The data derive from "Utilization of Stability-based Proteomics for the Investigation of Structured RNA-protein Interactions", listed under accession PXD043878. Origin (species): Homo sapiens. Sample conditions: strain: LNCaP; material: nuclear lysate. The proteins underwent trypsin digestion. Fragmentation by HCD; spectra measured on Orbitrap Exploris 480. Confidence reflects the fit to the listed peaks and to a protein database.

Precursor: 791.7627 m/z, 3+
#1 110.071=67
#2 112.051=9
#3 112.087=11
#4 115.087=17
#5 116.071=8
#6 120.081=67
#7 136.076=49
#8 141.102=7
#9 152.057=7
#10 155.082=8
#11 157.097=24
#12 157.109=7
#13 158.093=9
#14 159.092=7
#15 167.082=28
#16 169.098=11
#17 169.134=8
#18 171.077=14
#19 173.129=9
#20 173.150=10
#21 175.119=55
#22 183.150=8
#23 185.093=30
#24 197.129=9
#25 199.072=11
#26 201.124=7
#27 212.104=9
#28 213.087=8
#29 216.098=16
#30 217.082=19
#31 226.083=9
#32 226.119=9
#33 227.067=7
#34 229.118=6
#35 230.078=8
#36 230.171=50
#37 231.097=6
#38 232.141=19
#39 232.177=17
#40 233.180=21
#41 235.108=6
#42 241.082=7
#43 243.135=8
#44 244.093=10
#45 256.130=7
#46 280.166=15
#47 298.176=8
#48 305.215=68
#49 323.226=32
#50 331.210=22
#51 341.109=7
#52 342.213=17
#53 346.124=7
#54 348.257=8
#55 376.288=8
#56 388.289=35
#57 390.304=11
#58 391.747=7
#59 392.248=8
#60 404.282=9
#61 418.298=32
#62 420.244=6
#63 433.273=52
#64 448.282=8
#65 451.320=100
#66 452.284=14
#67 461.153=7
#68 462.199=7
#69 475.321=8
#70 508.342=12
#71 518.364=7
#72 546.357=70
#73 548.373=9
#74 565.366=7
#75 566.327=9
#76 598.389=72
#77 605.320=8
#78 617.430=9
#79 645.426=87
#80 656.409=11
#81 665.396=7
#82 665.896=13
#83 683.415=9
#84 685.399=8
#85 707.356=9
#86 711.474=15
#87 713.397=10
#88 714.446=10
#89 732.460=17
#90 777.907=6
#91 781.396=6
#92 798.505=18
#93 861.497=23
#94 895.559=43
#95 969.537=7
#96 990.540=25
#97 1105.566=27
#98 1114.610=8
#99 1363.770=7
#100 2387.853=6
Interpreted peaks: {"451.320": "y(1)", "598.389": "y(2)", "711.474": "y(3)", "798.505": "y(4)", "895.559": "y(5)", "448.282": "y(5) 2+", "433.273": "b(1)", "546.357": "b(2)", "645.426": "b(3)", "732.460": "b(4)", "861.497": "b(5)", "990.540": "b(6)", "1105.566": "b(7)", "714.446": "b(4)-H2O", "518.364": "a(2)", "617.430": "a(3)", "256.130": "SAP internal", "280.166": "PSL-H2O internal", "298.176": "PSL internal", "346.124": "SEE internal", "461.153": "SEED internal", "120.081": "imm(F)", "305.215": "cleaved tag"}
Sequence: [TMTpro]-QLVSEEDNTSAPSLFK[TMTpro]
Posterior probability: 99%
Lower-ranked matches: -
Monoisotopic mass: 2372.2721 Da | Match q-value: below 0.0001 | Protein match: Conserved oligomeric Golgi complex subunit 1 (COG1, Q8WTW3) | Residues: 956-971 | Organism: Homo sapiens | Neutral mass: 2372.266 Da | Stretches of unproven order: N8-A11